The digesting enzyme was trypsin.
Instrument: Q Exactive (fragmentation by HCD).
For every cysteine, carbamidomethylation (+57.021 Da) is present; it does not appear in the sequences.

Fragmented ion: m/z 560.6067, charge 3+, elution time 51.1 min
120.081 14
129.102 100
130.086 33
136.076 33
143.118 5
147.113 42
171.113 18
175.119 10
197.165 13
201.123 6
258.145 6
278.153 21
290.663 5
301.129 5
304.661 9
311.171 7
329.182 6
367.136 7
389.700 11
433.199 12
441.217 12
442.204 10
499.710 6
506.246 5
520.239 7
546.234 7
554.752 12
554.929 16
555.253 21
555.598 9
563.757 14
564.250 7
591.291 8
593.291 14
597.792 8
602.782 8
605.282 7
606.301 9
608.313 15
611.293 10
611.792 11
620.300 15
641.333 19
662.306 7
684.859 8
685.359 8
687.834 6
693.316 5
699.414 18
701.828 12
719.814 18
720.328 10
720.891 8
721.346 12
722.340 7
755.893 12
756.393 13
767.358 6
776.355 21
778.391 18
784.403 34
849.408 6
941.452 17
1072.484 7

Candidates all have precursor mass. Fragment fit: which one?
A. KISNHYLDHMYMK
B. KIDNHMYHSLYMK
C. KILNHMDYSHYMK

B fits best.

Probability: 0.99
Annotation:
129.102,y1-H2O+
130.086,y1-NH3+
136.076,imm(Y)
147.113,y1+
201.123,internal SL
278.153,y2+
301.129,internal YH
304.661,b5++
367.136,internal DNH
389.700,y6++
441.217,y3+
520.239,b8++
554.752,b9-H2O++
554.929,p-NH3+++
555.253,b9-NH3++
563.757,b9++
591.291,b5-NH3+
605.282,y9++
608.313,b5+
611.293,b10-H2O++
611.792,b10-NH3++
620.300,b10++
641.333,y5+
662.306,y10++
693.316,b11-NH3++
701.828,b11++
719.814,y11++
721.346,b6-H2O+
767.358,b12++
776.355,y12++
778.391,y6+
941.452,y7+
1072.484,y8+